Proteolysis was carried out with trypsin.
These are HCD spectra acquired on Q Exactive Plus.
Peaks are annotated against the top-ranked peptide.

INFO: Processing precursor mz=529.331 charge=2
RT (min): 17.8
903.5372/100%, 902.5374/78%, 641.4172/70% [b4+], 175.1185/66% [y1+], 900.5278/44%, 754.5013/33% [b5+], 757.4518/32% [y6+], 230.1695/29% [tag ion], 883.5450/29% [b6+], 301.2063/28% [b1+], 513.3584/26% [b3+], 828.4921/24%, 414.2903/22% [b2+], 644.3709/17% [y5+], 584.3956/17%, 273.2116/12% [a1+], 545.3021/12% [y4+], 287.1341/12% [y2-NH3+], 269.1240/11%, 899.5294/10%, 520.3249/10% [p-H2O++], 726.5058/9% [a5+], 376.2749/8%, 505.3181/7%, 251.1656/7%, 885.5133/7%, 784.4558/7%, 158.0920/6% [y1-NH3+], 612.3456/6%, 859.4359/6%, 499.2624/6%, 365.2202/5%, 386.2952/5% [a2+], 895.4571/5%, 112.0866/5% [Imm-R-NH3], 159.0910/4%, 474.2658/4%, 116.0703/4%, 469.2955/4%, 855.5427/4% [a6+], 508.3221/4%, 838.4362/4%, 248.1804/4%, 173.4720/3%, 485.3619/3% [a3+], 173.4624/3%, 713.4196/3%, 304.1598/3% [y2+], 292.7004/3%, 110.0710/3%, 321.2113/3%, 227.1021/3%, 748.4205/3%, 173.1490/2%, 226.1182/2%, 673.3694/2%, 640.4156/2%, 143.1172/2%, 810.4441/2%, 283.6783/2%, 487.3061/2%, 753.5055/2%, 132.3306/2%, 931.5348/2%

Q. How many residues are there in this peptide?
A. Number of residues: 7.

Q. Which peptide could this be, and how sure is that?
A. [+229.1629]-AIVQLER (confident)